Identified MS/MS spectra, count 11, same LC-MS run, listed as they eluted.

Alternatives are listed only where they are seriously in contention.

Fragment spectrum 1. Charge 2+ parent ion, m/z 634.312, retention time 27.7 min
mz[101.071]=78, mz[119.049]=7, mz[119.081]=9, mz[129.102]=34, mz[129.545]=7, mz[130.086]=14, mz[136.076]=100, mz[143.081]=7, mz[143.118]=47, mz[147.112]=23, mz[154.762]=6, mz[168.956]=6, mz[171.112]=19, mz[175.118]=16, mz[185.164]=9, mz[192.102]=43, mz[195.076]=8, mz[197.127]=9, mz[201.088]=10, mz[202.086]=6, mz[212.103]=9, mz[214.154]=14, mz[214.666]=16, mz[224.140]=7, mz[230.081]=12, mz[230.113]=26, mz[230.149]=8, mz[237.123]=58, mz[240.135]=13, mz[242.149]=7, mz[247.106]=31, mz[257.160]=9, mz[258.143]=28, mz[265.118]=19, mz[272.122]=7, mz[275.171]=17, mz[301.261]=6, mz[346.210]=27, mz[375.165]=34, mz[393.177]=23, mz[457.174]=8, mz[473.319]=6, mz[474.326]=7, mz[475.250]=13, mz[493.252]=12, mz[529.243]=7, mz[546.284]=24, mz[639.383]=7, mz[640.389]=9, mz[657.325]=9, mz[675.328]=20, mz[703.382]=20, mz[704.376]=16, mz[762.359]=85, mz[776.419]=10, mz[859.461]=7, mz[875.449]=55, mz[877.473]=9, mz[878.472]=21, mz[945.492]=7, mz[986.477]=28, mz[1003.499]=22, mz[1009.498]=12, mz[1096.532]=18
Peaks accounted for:
- y1, 147.112
- y2, 275.171
- y3, 346.210
- y4, 475.250
- y5, 546.284
- y6, 675.328
- y7, 762.359
- y8, 875.449
- y9, 1003.499
- b2, 265.118
- b3, 393.177
- y1-H2O, 129.102
- y1-NH3, 130.086
- y2-H2O, 257.160
- y2-NH3, 258.143
- y6-H2O, 657.325
- y9-NH3, 986.477
- y9-H2O++, 493.252
- b2-H2O, 247.106
- b3-H2O, 375.165
- a2, 237.123
- int(EA), 201.088
- int(TQ-H2O), 212.103
- int(QL-CO), 214.154
- int(TQ), 230.113
- int(QL), 242.149
- int(AEA), 272.122
- immonium Q, 101.071
- immonium Y, 136.076
Peptide: YTQLSEAEAQK
Reliability: very high, 99%
Also possible: n/a

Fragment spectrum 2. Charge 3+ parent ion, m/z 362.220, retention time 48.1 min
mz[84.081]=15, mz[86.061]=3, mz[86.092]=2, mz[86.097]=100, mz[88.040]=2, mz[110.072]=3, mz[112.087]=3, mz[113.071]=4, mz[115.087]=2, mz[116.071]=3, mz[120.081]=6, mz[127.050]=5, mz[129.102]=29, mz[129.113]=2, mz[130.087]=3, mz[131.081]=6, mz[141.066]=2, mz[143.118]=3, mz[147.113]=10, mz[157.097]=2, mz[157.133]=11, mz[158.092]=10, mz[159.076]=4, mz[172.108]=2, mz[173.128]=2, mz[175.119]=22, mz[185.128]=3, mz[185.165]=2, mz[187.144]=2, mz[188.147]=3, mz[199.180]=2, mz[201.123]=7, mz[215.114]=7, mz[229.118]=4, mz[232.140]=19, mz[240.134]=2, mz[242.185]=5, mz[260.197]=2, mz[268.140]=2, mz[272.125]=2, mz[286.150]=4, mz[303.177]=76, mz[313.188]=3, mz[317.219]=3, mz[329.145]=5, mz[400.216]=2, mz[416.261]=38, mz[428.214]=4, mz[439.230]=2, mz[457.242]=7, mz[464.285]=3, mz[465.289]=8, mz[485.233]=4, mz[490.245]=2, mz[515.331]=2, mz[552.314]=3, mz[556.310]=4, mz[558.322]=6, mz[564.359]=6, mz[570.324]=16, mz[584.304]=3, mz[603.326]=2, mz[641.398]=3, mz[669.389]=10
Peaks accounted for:
- y1, 175.119
- y2, 232.140
- y3, 303.177
- y4, 416.261
- y5, 515.331
- b2, 242.185
- b6, 570.324
- b7, 669.389
- y1-NH3, 158.092
- y2-NH3, 215.114
- y3-NH3, 286.150
- b6-H2O, 552.314
- a7, 641.398
- int(GV-CO), 129.102
- int(GV), 157.097
- int(LA-CO), 157.133
- int(LA), 185.128
- int(VGD), 272.125
- int(GVGD), 329.145
- immonium K-NH3, 84.081
- immonium L/I, 86.097
- immonium D, 88.040
- immonium R-NH3, 112.087
- immonium R, 129.113
Peptide: IKGVGDVLAGR
Reliability: very high, 98%
Also possible: n/a

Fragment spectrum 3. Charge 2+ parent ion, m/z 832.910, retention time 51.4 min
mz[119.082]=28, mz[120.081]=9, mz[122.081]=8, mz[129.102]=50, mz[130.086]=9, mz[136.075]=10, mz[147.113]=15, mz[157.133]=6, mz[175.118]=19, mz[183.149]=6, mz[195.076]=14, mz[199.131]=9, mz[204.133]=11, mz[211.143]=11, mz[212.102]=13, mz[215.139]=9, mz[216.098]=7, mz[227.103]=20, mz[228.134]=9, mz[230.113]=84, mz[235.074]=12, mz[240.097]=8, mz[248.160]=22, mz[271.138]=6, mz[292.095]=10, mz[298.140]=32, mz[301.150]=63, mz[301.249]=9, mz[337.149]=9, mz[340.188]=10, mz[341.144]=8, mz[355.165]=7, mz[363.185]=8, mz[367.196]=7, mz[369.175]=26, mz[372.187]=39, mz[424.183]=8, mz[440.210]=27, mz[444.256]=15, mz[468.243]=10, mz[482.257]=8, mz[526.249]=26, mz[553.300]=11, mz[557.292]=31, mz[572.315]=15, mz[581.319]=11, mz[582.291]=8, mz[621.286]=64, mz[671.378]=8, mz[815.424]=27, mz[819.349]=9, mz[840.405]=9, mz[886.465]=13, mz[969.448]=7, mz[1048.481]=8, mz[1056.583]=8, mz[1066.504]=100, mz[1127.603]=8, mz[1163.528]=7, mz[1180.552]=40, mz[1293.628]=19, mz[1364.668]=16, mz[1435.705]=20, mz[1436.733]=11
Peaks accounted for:
- y1, 147.113
- y2, 248.160
- y3, 363.185
- y4, 526.249
- y7, 840.405
- y8, 969.448
- y9, 1066.504
- y10, 1180.552
- y11, 1293.628
- y12, 1364.668
- y13, 1435.705
- b2, 230.113
- b3, 301.150
- b4, 372.187
- y1-H2O, 129.102
- y1-NH3, 130.086
- y9-H2O, 1048.481
- y10-NH3, 1163.528
- b2-H2O, 212.102
- b5-NH3, 468.243
- b6-NH3, 582.291
- int(NT), 216.098
- int(PE), 227.103
- int(LN), 228.134
- int(QAA), 271.138
- int(NPE), 341.144
- immonium Y, 136.075
Peptide: TQAALNPENTVYDTK
Reliability: very high, 99%
Also possible: n/a

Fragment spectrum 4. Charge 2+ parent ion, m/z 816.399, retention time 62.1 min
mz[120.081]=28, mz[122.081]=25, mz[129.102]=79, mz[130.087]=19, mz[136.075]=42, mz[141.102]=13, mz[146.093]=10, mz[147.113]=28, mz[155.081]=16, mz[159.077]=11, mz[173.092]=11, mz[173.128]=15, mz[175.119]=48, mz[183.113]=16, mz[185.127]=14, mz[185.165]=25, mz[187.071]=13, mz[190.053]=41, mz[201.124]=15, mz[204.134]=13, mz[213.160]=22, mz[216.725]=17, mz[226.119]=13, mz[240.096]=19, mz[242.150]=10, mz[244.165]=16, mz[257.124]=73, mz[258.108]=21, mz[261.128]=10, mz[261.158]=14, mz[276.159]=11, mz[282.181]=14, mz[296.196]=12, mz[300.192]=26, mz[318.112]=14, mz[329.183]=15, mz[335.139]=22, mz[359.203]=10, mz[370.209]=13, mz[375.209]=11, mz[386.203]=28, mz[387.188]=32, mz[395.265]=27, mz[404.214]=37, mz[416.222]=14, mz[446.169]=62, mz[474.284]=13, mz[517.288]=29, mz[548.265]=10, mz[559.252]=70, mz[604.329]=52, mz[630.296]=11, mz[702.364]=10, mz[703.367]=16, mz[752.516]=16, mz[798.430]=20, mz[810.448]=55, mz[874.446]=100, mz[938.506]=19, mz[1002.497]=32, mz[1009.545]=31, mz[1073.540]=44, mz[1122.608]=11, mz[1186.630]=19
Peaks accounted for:
- y1, 175.119
- y3, 359.203
- y4, 416.222
- y8, 874.446
- y9, 1002.497
- y10, 1073.540
- y11, 1186.630
- b1, 190.053
- b2, 318.112
- b3, 446.169
- b4, 559.252
- b5, 630.296
- y8-CH4SO, 810.448
- y9-CH4SO, 938.506
- y10-CH4SO, 1009.545
- int(QQL), 370.209
Peptide: [+42.0106]-M[+15.9949]QQLAQPLM[+15.9949]TGPSR
Reliability: very high, 99%
Also possible: n/a

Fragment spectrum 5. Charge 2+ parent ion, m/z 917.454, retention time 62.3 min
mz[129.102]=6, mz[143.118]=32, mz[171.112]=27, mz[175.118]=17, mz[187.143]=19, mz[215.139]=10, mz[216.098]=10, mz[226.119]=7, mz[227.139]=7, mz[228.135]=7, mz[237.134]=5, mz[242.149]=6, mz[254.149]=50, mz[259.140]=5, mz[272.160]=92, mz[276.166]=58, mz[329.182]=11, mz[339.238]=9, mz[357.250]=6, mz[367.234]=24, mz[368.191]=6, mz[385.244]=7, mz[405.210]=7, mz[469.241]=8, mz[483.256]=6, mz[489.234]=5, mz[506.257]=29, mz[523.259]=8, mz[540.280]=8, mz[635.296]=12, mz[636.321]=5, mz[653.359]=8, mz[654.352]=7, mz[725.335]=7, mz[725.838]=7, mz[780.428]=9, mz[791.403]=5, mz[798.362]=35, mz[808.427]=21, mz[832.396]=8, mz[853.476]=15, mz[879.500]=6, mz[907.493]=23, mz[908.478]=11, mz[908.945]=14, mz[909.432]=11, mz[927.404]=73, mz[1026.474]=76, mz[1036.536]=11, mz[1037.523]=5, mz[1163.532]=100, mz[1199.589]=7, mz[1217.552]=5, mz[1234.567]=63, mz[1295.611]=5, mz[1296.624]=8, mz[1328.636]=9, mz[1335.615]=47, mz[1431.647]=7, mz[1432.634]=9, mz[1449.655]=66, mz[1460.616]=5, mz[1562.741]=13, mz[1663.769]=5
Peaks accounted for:
- y1, 175.118
- y2, 276.166
- y3, 405.210
- y4, 506.257
- y5, 635.296
- y6, 798.362
- y7, 927.404
- y8, 1026.474
- y9, 1163.532
- y10, 1234.567
- y11, 1335.615
- y12, 1449.655
- y12++, 725.335
- y13, 1562.741
- y14, 1663.769
- y14++, 832.396
- b2, 171.112
- b3, 272.160
- b4, 385.244
- b8, 808.427
- b9, 907.493
- b10, 1036.536
- b11, 1199.589
- b12, 1328.636
- y2-NH3, 259.140
- y4-NH3, 489.234
- y10-NH3, 1217.552
- y12-H2O, 1431.647
- y12-NH3, 1432.634
- b3-H2O, 254.149
- b4-H2O, 367.234
- b7-H2O, 653.359
- b7-NH3, 654.352
- b8-NH3, 791.403
- a2, 143.118
- a4, 357.250
- a9, 879.500
- precursor-NH3++, 908.945
- int(IT-CO), 187.143
- int(IT), 215.139
- int(NT), 216.098
- int(IN), 228.135
- int(HV), 237.134
- int(TIN), 329.182
- y12++ isotope, 725.838
Peptide: GITINTAHVEYETETR
Reliability: very high, 99%
Also possible: n/a

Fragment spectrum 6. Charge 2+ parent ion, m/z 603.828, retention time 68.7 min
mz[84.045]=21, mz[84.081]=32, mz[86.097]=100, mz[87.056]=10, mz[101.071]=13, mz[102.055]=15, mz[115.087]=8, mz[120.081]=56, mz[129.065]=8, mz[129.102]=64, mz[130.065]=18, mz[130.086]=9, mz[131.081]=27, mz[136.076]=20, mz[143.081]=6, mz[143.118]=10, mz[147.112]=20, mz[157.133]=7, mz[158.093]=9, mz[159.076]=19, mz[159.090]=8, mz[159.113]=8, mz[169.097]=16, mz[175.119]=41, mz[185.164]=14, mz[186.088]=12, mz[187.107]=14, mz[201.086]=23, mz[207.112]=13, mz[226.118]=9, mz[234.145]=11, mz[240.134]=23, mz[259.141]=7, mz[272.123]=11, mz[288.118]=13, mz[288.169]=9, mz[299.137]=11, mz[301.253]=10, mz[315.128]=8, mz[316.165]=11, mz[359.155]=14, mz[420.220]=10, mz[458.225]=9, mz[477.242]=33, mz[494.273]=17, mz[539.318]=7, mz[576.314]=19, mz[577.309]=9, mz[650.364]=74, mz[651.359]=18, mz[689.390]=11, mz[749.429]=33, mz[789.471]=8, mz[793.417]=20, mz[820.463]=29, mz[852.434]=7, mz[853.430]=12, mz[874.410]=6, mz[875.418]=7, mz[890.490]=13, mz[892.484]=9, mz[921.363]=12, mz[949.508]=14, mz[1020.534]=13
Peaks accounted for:
- y1, 175.119
- y4, 494.273
- y6, 650.364
- y7, 749.429
- y8, 820.463
- y9, 949.508
- y10, 1020.534
- b2, 187.107
- b5, 458.225
- y1-NH3, 158.093
- y2-NH3, 259.141
- y4-NH3, 477.242
- y5-NH3, 576.314
- b2-H2O, 169.097
- b3-H2O, 240.134
- a2, 159.113
- int(AEA), 272.123
- int(SAE), 288.118
- int(SAEA), 359.155
- immonium E-H2O, 84.045
- immonium E, 102.055
- immonium F, 120.081
Peptide: VSAEAVGVAFTR
Reliability: very high, 99%
Also possible: n/a

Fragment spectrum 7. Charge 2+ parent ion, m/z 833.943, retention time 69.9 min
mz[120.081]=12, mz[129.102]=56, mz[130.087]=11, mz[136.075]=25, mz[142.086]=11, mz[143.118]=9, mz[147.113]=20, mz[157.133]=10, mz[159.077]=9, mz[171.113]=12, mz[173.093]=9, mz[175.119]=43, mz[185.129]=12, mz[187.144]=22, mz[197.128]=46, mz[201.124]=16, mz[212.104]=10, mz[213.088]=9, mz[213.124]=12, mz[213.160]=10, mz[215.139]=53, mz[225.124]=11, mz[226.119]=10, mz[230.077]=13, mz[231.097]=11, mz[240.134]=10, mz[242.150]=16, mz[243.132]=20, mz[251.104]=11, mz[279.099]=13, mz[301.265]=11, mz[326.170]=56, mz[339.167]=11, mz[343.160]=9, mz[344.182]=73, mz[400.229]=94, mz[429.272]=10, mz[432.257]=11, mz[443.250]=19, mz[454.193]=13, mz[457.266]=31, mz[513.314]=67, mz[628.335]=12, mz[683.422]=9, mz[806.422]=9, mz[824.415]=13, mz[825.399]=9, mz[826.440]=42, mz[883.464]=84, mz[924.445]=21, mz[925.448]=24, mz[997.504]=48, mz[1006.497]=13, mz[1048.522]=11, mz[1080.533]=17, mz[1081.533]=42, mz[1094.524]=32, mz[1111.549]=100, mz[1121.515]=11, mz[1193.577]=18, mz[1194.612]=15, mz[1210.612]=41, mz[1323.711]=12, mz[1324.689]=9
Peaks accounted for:
- y1, 175.119
- y4, 400.229
- y5, 513.314
- y6, 628.335
- y8, 826.440
- y9, 883.464
- y10, 997.504
- y11, 1111.549
- y12, 1210.612
- y13, 1323.711
- b2, 215.139
- b3, 344.182
- b4, 457.266
- y11-NH3, 1094.524
- b2-H2O, 197.128
- b3-H2O, 326.170
- b8-NH3, 824.415
- a2, 187.144
- a4, 429.272
- int(TE-H2O), 213.088
- int(LV), 213.160
- int(EL-H2O), 225.124
- int(PGA), 226.119
- int(TE), 231.097
- int(EL), 243.132
- int(TELV), 443.250
Peptide: LTELVNNGPTDLPGAR
Reliability: very high, 99%
Also possible: n/a

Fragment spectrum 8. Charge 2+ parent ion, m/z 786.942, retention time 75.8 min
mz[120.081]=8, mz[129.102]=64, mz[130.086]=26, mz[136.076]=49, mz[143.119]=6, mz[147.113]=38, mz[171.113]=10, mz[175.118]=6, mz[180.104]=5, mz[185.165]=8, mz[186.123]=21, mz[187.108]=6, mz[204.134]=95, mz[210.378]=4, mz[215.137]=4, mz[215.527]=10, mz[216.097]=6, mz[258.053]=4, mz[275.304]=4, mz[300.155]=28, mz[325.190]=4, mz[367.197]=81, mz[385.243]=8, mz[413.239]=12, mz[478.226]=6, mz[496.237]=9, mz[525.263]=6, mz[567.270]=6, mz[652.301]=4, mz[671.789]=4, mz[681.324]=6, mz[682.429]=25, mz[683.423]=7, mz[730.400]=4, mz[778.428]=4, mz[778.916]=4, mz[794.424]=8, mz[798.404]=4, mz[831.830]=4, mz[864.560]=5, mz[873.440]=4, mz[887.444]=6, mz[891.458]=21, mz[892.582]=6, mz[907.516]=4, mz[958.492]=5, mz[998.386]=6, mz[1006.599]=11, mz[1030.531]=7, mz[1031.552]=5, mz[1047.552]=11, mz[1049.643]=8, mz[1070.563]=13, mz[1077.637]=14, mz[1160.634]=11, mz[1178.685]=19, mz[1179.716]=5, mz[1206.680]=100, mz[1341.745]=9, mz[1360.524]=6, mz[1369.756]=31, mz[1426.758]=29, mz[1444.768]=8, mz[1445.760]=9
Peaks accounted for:
- y1, 147.113
- y2, 204.134
- y3, 367.197
- y4, 496.237
- y5, 567.270
- y6, 681.324
- y8, 891.458
- y9, 1047.552
- y10, 1160.634
- y13++, 730.400
- b2, 171.113
- b3, 300.155
- b4, 413.239
- b6, 682.429
- b9, 1006.599
- b10, 1077.637
- b11, 1206.680
- b12, 1369.756
- b13, 1426.758
- y1-H2O, 129.102
- y1-NH3, 130.086
- y2-H2O, 186.123
- y2-NH3, 187.108
- y4-H2O, 478.226
- y8-H2O, 873.440
- y9-NH3, 1030.531
- a2, 143.119
- a4, 385.243
- a10, 1049.643
- a11, 1178.685
- a12, 1341.745
- precursor-NH3++, 778.428
- int(PLNAE), 525.263
- immonium Y, 136.076
Peptide: LGEILRPLNAEYGK
Reliability: very high, 99%
Also possible: n/a

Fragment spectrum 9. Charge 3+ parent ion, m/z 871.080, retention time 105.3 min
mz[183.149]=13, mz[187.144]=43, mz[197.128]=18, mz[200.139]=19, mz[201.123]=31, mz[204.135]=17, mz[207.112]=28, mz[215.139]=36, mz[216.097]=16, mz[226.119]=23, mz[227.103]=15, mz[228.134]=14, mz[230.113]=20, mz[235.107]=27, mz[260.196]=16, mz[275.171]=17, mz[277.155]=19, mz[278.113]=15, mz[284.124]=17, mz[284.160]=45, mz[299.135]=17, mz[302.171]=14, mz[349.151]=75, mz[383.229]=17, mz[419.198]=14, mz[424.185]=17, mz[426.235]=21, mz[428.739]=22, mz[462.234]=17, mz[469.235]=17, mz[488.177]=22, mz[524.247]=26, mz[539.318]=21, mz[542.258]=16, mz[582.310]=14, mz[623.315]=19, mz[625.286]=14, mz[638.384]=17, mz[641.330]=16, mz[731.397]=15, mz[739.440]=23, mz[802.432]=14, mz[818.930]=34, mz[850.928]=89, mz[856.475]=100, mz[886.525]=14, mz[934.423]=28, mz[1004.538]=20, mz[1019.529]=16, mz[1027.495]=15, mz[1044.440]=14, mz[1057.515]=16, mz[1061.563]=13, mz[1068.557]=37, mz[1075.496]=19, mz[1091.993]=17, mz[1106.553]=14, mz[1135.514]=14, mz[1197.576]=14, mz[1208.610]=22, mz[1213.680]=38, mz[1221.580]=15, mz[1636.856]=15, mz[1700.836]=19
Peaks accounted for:
- y2, 204.135
- y3, 275.171
- y8, 856.475
- y8++, 428.739
- y9, 1019.529
- y10, 1106.553
- y11, 1221.580
- y20++, 1075.496
- b2, 235.107
- b3, 349.151
- b4, 462.234
- b5-NH3, 542.258
- a2, 207.112
- int(PEIEL), 582.310
Peptide: AYNLPPM[+15.9949]DLNGSTDSYPEIELAGK
Reliability: high, 90%
Also possible: n/a

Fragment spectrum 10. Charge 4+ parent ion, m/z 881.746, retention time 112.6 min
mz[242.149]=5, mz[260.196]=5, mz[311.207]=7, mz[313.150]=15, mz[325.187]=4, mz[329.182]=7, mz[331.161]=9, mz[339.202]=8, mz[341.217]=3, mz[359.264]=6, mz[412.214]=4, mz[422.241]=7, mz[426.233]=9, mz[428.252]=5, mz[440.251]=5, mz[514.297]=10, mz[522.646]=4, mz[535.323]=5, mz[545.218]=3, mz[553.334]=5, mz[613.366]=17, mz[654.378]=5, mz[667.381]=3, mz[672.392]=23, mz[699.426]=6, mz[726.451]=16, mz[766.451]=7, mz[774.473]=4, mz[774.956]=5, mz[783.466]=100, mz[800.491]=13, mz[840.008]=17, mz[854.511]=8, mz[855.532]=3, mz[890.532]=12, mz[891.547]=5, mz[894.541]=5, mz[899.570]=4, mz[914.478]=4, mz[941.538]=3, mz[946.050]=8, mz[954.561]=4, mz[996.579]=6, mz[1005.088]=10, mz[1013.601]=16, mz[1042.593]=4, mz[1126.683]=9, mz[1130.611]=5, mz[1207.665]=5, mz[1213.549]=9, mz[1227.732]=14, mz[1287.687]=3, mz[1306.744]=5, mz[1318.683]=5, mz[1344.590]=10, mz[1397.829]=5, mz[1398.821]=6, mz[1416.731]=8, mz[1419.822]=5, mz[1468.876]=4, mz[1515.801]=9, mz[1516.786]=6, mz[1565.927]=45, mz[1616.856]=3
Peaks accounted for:
- y2, 260.196
- y3, 359.264
- y6, 672.392
- y7, 800.491
- y9, 1013.601
- y10, 1126.683
- y11, 1227.732
- y13, 1397.829
- y13++, 699.426
- y14, 1468.876
- y15, 1565.927
- y15++, 783.466
- y15+++, 522.646
- y16++, 840.008
- y17++, 890.532
- y18++, 954.561
- y19++, 1005.088
- b5, 514.297
- b6, 613.366
- b7, 726.451
- b8, 854.511
- b9, 941.538
- b10, 1042.593
- b13, 1287.687
- b14, 1416.731
- b15, 1515.801
- b16, 1616.856
- y6-H2O, 654.378
- y9-NH3, 996.579
- y15-NH3++, 774.956
- y18-NH3++, 946.050
- b18-H2O++, 914.478
- int(IQ), 242.149
- int(TQT-H2O), 313.150
- int(TNI), 329.182
- int(TQT), 331.161
- int(IPAG), 339.202
- int(VIQ), 341.217
- int(TNIV), 428.252
- int(QTIP), 440.251
- int(PAGLTI), 553.334
- y13 isotope, 1398.821
Peptide: GKTNIVIQSTSGTEVTQTIPAGLTINVKPTDVIK
Reliability: very high, 99%
Also possible: n/a

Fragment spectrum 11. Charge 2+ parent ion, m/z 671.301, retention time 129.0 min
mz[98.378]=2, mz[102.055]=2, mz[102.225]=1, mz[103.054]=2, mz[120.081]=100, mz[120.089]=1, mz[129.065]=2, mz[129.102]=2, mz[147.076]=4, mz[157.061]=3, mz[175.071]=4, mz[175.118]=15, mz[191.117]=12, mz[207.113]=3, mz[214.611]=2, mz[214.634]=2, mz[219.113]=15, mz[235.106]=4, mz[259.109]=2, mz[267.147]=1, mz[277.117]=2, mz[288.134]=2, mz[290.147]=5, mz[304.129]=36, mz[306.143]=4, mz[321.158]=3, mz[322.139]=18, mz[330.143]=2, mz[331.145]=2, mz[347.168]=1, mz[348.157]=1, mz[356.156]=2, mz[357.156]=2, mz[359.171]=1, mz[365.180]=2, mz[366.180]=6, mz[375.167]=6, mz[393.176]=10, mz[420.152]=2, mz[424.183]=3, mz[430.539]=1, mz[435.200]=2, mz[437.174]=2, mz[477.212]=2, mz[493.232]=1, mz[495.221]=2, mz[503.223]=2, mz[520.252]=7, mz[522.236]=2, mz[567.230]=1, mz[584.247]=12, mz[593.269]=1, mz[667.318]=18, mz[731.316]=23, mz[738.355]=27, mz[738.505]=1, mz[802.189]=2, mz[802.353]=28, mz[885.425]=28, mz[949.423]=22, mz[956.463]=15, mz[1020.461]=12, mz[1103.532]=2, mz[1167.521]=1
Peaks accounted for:
- y1, 175.118
- y2, 290.147
- y4, 584.247
- y5, 731.316
- y6, 802.353
- y7, 949.423
- y8, 1020.461
- y9, 1167.521
- b2, 175.071
- b3, 322.139
- b4, 393.176
- y3-NH3, 420.152
- y4-CH4SO, 520.252
- y5-CH4SO, 667.318
- y5-H2O++, 357.156
- y6-CH4SO, 738.355
- y7-CH4SO, 885.425
- y8-CH4SO, 956.463
- y9-CH4SO, 1103.532
- b2-H2O, 157.061
- b3-H2O, 304.129
- b4-H2O, 375.167
- b5-H2O, 522.236
- b6-H2O, 593.269
- a2, 147.076
- a4, 365.180
- int(FA-CO), 191.117
- int(SF-CO), 207.113
- int(FA), 219.113
- int(SF), 235.106
- int(SFA-H2O), 288.134
- int(SFA), 306.143
- int(FAF), 366.180
- immonium F, 120.081
Peptide: SSFAFAFFM[+15.9949]DR
Reliability: very high, 99%
Also possible: n/a

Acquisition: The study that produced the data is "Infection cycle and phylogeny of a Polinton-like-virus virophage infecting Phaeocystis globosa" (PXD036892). The study isolates and characterises a virophage (PgVV-14T) that co-infects the alga Phaeocystis globosa together with the giant virus PgV-14T. Proteomics was done on purified viral particles, a virophage-only lysate, and infected versus control cells at early, middle and late infection (4, 6 and 8 h). Experimental condition: method: Q Exactive HF. Cleaved with trypsin. Tandem mass spectra were obtained by HCD.